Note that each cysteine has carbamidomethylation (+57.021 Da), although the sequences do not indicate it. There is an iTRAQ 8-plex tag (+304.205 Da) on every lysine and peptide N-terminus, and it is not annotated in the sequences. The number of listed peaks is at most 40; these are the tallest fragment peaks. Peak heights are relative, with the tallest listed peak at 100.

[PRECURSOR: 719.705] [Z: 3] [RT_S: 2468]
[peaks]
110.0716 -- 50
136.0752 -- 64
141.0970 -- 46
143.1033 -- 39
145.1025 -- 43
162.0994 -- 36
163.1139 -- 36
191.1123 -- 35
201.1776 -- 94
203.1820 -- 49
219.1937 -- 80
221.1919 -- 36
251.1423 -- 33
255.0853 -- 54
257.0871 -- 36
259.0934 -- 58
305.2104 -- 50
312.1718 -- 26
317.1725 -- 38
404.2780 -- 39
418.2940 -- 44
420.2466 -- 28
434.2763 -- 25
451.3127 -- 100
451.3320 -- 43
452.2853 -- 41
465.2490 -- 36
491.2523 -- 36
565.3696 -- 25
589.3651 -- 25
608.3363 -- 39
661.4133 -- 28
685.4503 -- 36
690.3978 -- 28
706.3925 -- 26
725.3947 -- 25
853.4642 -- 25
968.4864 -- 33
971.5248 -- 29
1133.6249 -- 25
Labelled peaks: [(451.3127, "y1 +K"), (565.3696, "y2 +N"), (971.5248, "y6"), (452.2853, "b1 +F"), (725.3947, "b4 +SSV"), (853.4642, "b5 +Q"), (968.4864, "b6 +D"), (434.2763, "y1-NH3"), (608.3363, "b3-H2O"), (305.2104, "cleaved tag")]
Best candidate: FSSVQDAFTGFTNK
Probability correct: 99%
Cleavages seen: 7 of 13 | Order not fixed by the main ion series: S2-V4, A7-F8, T9-T12

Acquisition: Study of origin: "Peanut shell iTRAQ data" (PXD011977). Organism(s): Arachis hypogaea. Sample details: run type: fraction series; material: shell; extract: high-pH reversed-phase peptide fraction; itraq channels: mixed treatment conditions. Enzymatic digestion was performed using trypsin. Instrument: TripleTOF 5600.